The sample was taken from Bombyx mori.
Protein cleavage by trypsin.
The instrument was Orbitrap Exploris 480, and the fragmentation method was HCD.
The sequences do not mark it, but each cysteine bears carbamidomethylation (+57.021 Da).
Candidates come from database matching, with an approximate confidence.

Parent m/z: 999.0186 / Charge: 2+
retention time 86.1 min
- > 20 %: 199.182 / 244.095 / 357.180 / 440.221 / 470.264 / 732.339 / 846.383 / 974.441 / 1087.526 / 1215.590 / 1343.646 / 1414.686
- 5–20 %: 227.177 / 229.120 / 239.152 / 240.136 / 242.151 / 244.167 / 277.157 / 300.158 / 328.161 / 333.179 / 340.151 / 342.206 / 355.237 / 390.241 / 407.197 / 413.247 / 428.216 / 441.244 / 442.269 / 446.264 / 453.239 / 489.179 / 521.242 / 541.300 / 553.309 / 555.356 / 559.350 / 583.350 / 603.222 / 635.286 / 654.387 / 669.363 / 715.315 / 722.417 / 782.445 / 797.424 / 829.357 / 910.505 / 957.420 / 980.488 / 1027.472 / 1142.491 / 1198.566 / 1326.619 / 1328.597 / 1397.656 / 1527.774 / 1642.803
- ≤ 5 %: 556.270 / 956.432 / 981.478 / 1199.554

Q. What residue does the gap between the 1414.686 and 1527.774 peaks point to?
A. The peaks are 113.088 apart, matching leucine or isoleucine (L/I) with residue mass 113.084.

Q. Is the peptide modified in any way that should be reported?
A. Yes, the peptide bears dioxidation on M15.

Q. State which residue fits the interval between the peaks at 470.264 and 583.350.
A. Taking the difference yields 113.086, in agreement with leucine or isoleucine (L/I), residue mass 113.084.

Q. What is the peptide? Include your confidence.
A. ILQDIAQQLQNPNNM(+31.99)PK
Estimated confidence: highly likely
Could also be: none found

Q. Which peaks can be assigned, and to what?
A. y2 +PK 244.167, y3 +M(+31.99) 407.197, y4 +N 521.242, y5 +N 635.286, y6 +P 732.339, y7 +N 846.383, y8 +Q 974.441, y9 +L 1087.526, y10 +Q 1215.590, y11 +Q 1343.646, y12 +A 1414.686, y13 +I 1527.774, y14 +D 1642.803, b2 +IL 227.177, b3 +Q 355.237, b4 +D 470.264, b5 +I 583.350, b6 +A 654.387, b7 +Q 782.445, b8 +Q 910.505, y6-NH3 715.315, y7-NH3 829.357, y8-NH3 957.420, y10-NH3 1198.566, y11-NH3 1326.619, y12-NH3 1397.656, b4-NH3 453.239, a2 199.182, a4 442.269, a5 555.356, int DI 229.120, int LQ 242.151, int QD 244.095, int DIA 300.158, int AQQ 328.161, int LQD 357.180, int QDIA 428.216, int PNNM(+31.99) 489.179

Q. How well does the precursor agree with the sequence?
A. Compared with the calculated m/z (999.0097), the error amounts to +8.9 ppm.